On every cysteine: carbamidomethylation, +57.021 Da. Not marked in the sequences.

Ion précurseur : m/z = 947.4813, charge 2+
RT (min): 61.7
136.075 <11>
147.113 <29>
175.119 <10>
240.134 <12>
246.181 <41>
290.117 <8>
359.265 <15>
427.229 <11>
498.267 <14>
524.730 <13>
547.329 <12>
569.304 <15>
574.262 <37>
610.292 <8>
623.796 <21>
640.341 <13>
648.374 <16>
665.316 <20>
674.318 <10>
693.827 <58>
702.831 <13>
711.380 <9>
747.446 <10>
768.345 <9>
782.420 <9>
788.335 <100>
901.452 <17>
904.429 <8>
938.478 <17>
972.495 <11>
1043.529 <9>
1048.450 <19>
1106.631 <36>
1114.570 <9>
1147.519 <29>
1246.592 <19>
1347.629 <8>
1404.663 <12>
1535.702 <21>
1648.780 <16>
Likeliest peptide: RPSSNMDPYVVTGMIVK, probability 0.99
PTMs: none
Formula: C82H136N22O25S2
Mass error: -0.4 ppm
Share of listed intensity explained: 80%
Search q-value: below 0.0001
Measured neutral mass: 1892.948 Da
Marked peaks: 136.075 -> imm. Y | 147.113 -> y1 | 246.181 -> y2 | 290.117 -> int TGM | 359.265 -> y3 | 524.730 -> b9++ | 547.329 -> y5 | 574.262 -> b10++ | 623.796 -> b11++ | 648.374 -> y6 | 665.316 -> b12-H2O++ | 674.318 -> b12++ | 693.827 -> b13-H2O++ | 702.831 -> b13++ | 747.446 -> y7 | 768.345 -> b14++ | 788.335 -> b7 | 938.478 -> precursor-H2O++ | 1048.450 -> b9 | 1106.631 -> y10 | 1147.519 -> b10 | 1246.592 -> b11 | 1347.629 -> b12 | 1404.663 -> b13 | 1535.702 -> b14 | 1648.780 -> b15

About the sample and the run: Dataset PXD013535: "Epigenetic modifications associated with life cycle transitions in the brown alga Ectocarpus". Sample: Ectocarpus siliculosus. The study surveys histone post-translational modifications in the brown alga Ectocarpus by mass spectrometry of gel-purified histones. It combines this census with ChIP-seq and RNA-seq of sporophyte and gametophyte generations to relate histone marks to generation-biased gene expression. The deposited runs are identification runs. Sample conditions: strain: Ec32; material: histones from isolated nuclei; extract: acid-extracted histones, SDS-PAGE gel band, protease digest. Enzyme: trypsin. Mass spectrometer: Q Exactive HF-X. Fragmentation method: HCD.